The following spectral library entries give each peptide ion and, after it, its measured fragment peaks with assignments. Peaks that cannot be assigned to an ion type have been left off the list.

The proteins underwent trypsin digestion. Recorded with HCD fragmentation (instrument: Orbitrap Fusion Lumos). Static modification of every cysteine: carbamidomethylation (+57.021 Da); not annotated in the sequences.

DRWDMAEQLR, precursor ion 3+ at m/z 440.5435
101.0715|7 "Q immonium"
102.0555|13 "E immonium"
104.0534|27 "M immonium"
159.0923|10 "W immonium"
175.1197|40 "y_1+"
242.1510|7 "int. QL"
255.1099|7 "b_2-NH3+"
271.1777|7 "y_2-NH3+"
272.1365|6 "b_2+"
288.2043|19 "y_2+"
399.2366|10 "y_3-NH3+"
416.2635|40 "y_3+"
458.2166|7 "b_3+"
527.2959|15 "y_4-H2O+"
545.3062|68 "y_4+"
573.2438|100 "b_4+"
616.3437|45 "y_5+"
704.2844|46 "b_5+"
775.3212|15 "b_6+"
Reliability: firm, 99%

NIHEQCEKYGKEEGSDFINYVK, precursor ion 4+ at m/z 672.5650
110.0716|4 "H immonium"
120.0812|3 "F immonium"
129.1026|8 "y_1-H2O+"
130.0866|4 "y_1-NH3+"
136.0761|13 "Y immonium"
147.1132|9 "y_1+"
200.1398|26 "a_2+"
228.1349|4 "b_2+"
246.1818|4 "y_2+"
365.1940|3 "b_3+"
508.2547|100 "int. IHEQ"
523.2892|7 "y_4+"
615.7852|11 "y_20++++"
616.0359|12 "y_20++++ iso1"
635.6096|5 "b_16+++"
636.3732|6 "y_5+"
644.0569|4 "y_21++++"
668.0651|5 "parent-H2O++++"
668.3122|11 "parent-NH3++++"
668.5629|12 "parent-NH3++++ iso1"
684.6312|3 "b_17+++"
775.0248|4 "y_19+++"
783.4406|6 "y_6+"
820.7109|24 "y_20+++"
824.8965|4 "y_14++"
898.4667|5 "y_7+"
1026.4443|5 "b_17++"
1042.5223|5 "y_9+"
1140.0061|3 "b_19++"
Reliability: firm, 99%

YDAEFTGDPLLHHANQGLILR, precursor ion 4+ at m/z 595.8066
110.0718|10 "H immonium"
120.0813|60 "F immonium"
136.0762|100 "Y immonium"
175.1196|15 "y_1+"
251.1035|15 "a_2+"
279.0986|21 "b_2+"
288.2041|9 "y_2+"
494.6295|13 "y_13+++"
571.3941|29 "y_5+"
579.8298|9 "y_10++"
636.3709|8 "y_11++"
699.4527|20 "y_6+"
741.4405|41 "y_13++"
827.4647|19 "y_15++"
877.9882|15 "y_16++"
878.4885|18 "y_16++ iso1"
951.5215|9 "y_17++"
952.0230|16 "y_17++ iso1"
1021.5914|8 "y_9+"
Reliability: firm, 98%

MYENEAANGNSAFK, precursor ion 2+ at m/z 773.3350
104.0533|12 "M immonium"
120.0813|12 "F immonium"
129.1027|53 "y_1-H2O+"
130.0867|8 "y_1-NH3+"
136.0762|35 "Y immonium"
147.1133|24 "y_1+"
216.0988|8 "int. EN-CO"
226.0831|13 "int. EN-H2O"
244.0936|16 "int. EN"
265.1194|7 "int. YE-CO"
267.1171|100 "a_2+"
293.1143|13 "int. YE"
294.1826|13 "y_2+"
295.1125|32 "b_2+"
315.1311|7 "int. NEA"
365.2199|7 "y_3+"
407.1581|7 "int. YEN"
424.1554|11 "b_3+"
452.2524|11 "y_4+"
623.3174|20 "y_6+"
737.3605|25 "y_7+"
808.3967|43 "y_8+"
879.4342|46 "y_9+"
1008.4753|15 "y_10+"
1122.5197|22 "y_11+"
1251.5647|14 "y_12+"
Reliability: firm, 99%

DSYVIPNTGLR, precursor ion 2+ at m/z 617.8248
86.0967|5 "L/I immonium"
136.0761|47 "Y immonium"
175.0718|2 "a_2+"
175.1194|4 "y_1+"
203.0667|3 "b_2+"
329.1888|4 "y_6++"
338.1355|3 "a_3+"
348.1201|41 "b_3-H2O+"
366.1307|27 "b_3+"
385.7307|2 "y_7++"
437.2043|4 "a_4+"
447.1887|3 "b_4-H2O+"
465.1994|27 "b_4+"
640.3437|2 "y_6-NH3+"
657.3694|100 "y_6+"
770.4531|39 "y_7+"
869.5215|16 "y_8+"
Reliability: firm, 99%